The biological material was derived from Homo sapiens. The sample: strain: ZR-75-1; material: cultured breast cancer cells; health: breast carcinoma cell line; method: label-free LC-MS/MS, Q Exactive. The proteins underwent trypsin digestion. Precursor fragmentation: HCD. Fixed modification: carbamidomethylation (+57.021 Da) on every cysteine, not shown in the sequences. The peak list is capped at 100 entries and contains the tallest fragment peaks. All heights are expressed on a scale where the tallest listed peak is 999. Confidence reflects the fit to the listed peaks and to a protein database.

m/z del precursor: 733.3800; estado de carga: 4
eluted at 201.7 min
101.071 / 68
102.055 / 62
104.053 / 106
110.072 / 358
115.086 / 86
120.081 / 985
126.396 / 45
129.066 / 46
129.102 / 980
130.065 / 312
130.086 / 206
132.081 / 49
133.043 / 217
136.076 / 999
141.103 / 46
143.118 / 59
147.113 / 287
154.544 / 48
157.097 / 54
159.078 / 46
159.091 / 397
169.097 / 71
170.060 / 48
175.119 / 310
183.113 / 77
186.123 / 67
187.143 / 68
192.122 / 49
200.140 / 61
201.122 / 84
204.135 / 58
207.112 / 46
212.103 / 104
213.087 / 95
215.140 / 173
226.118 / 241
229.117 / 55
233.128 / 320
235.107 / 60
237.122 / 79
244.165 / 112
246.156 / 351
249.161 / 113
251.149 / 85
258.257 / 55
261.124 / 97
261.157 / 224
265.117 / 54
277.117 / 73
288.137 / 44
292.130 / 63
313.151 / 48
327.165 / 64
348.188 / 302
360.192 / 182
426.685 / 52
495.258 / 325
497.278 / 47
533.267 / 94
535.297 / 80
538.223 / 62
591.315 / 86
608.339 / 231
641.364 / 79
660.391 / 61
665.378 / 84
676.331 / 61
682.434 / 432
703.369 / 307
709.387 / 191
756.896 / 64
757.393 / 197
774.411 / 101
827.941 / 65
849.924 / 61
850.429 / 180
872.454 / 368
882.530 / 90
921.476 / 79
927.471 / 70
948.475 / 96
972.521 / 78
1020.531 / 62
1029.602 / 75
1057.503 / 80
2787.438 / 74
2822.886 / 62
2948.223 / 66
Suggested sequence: GVLHQFSGTETNKIWPYVYTLFSNK selected as M+1
P(correct): 80%
Competing matches: GVLHQFSGTETN(deam)KIWPYVYTLFSNK [10%]
Source protein: Adenylate kinase 4, mitochondrial (AK4, P27144); Position in protein: 189-213; Taxon: Homo sapiens; Observed mass: 2929.491 Da (M+1 peak)
Fragment annotation, taking the likeliest candidate:
101.071  imm(Q)
102.055  imm(E)
110.072  imm(H)
120.081  imm(F)
129.102  a2
130.086  y1-NH3
136.076  imm(Y)
147.113  y1
157.097  b2
159.078  internal GT
159.091  imm(W)
187.143  internal TL-CO
207.112  internal FS-CO
215.140  internal TL
233.128  internal PY-CO
235.107  internal FS
237.122  internal YT-CO
251.149  internal LH
261.124  internal PY
261.157  y2
265.117  internal YT
292.130  internal FSG
348.188  y3
360.192  internal PYV
495.258  y4
535.297  b5
591.315  y5-NH3
608.339  y5
709.387  y6
756.896  b14(2+)
757.393  y12-NH3(2+)
849.924  b15(2+)
850.429  b15(2+)+i
872.454  y7
927.471  b9
1020.531  b18-H2O(2+)